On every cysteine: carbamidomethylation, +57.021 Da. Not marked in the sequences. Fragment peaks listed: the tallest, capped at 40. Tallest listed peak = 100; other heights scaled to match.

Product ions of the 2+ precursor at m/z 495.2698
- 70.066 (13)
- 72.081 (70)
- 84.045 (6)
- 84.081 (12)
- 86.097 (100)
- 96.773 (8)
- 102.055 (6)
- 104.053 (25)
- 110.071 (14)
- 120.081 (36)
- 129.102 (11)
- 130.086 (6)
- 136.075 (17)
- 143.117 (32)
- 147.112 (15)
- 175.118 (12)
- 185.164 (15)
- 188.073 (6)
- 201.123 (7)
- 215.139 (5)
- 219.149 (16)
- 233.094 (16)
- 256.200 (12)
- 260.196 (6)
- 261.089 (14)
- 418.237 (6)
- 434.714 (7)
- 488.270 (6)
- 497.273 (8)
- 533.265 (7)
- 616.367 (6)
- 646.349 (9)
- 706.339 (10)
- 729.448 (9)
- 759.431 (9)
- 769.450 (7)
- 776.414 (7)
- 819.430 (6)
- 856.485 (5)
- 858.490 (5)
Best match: MELINEIK
Probability correct: 99%
Also possible: none
Mods: none | Monoisotopic mass: 988.5263 Da | Error: -1.3 ppm | Intensity explained: 41% | Bond coverage: 5 of 7 | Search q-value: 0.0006 | Observed mass: 988.525 Da | Order not shown by the fragments: I4-E6
Peak labels:
- 70.066 (13) = unassigned
- 72.081 (70) = unassigned
- 84.045 (6) = imm(E-18)
- 84.081 (12) = imm(K-17)
- 86.097 (100) = imm(L/I)
- 96.773 (8) = unassigned
- 102.055 (6) = imm(E)
- 104.053 (25) = imm(M)
- 110.071 (14) = unassigned
- 120.081 (36) = unassigned
- 129.102 (11) = y1-18
- 130.086 (6) = y1-17
- 136.075 (17) = unassigned
- 143.117 (32) = unassigned
- 147.112 (15) = y1
- 175.118 (12) = unassigned
- 185.164 (15) = unassigned
- 188.073 (6) = unassigned
- 201.123 (7) = unassigned
- 215.139 (5) = unassigned
- 219.149 (16) = unassigned
- 233.094 (16) = a2
- 256.200 (12) = unassigned
- 260.196 (6) = y2
- 261.089 (14) = b2
- 418.237 (6) = unassigned
- 434.714 (7) = unassigned
- 488.270 (6) = unassigned
- 497.273 (8) = unassigned
- 533.265 (7) = unassigned
- 616.367 (6) = y5
- 646.349 (9) = unassigned
- 706.339 (10) = unassigned
- 729.448 (9) = y6
- 759.431 (9) = unassigned
- 769.450 (7) = unassigned
- 776.414 (7) = unassigned
- 819.430 (6) = unassigned
- 856.485 (5) = unassigned
- 858.490 (5) = y7

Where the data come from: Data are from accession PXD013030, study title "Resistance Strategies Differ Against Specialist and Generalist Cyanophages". Recorded for this sample: organism: Synechococcus; treatment: cyanophage infection. Digestion protease: trypsin. Instrument: Q Exactive, HCD.